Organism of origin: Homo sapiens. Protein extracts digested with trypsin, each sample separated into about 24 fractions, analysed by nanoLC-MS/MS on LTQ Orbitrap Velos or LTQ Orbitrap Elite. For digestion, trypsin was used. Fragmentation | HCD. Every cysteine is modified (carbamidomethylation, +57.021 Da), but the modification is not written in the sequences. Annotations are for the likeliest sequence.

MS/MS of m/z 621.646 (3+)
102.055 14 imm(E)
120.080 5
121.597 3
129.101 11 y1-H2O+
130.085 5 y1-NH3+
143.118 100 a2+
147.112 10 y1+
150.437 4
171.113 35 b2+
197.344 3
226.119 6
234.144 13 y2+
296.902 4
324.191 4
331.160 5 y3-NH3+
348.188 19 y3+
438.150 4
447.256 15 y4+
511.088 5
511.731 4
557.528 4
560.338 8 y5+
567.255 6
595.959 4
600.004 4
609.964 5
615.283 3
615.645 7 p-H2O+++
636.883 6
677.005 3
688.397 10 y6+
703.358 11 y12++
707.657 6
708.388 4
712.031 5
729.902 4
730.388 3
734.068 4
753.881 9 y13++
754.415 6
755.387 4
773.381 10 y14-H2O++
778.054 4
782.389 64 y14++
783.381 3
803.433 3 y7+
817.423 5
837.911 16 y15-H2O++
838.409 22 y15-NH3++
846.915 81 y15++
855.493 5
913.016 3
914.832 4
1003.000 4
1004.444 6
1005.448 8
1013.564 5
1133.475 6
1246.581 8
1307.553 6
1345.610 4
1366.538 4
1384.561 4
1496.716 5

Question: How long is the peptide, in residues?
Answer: 17 residues long.

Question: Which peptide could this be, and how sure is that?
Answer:
* GLEGTIRSDMDQIVNSK (99%)